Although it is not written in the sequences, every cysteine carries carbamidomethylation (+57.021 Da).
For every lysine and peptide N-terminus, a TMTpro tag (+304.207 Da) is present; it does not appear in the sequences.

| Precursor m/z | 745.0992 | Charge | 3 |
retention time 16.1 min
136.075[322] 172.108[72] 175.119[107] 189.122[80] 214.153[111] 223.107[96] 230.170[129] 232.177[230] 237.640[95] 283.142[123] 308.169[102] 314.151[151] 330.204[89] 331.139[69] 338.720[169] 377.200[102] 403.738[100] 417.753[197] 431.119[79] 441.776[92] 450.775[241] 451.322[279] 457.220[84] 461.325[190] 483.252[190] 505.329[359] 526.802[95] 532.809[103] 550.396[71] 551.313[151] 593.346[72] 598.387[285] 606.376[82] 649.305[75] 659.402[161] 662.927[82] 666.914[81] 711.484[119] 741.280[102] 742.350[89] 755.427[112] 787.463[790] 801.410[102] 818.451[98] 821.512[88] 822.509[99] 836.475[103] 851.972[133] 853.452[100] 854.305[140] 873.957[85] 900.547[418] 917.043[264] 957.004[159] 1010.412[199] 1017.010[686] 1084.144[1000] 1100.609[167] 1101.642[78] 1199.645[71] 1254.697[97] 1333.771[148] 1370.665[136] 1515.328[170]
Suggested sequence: VTPGQLMSYIQLFK - 0.99
Mods: only the fixed ones | Calculated monoisotopic mass: 2232.2837 Da | Backbone bonds with an ion: 7 of 13 | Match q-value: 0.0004 | Protein: Sec1 family domain-containing protein 2 (SCFD2, Q8WU76) | Taxon: Homo sapiens | Measured neutral mass: 2232.276 Da | Residues whose order the peaks leave open: V1-T2, P3-G4, M7-Q11
Marked peaks: 787.463 b5, 900.547 b6, 505.329 b2, 136.075 Y immonium, 598.387 y2, 451.322 y1, 1100.609 b8-H2O, 659.402 b4, 1333.771 y8, 283.142 int. PGQ, 711.484 y3, 822.509 y4-NH3, 593.346 y7-NH3++

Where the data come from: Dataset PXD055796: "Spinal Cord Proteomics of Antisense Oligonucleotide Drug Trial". The sample is from Homo sapiens. Sample details: run type: fraction series; material: spinal cord tissue; extract: high-pH reversed-phase peptide fraction; fraction: 62. The digesting enzyme was trypsin. Instrument: Orbitrap Astral; fragmentation: HCD.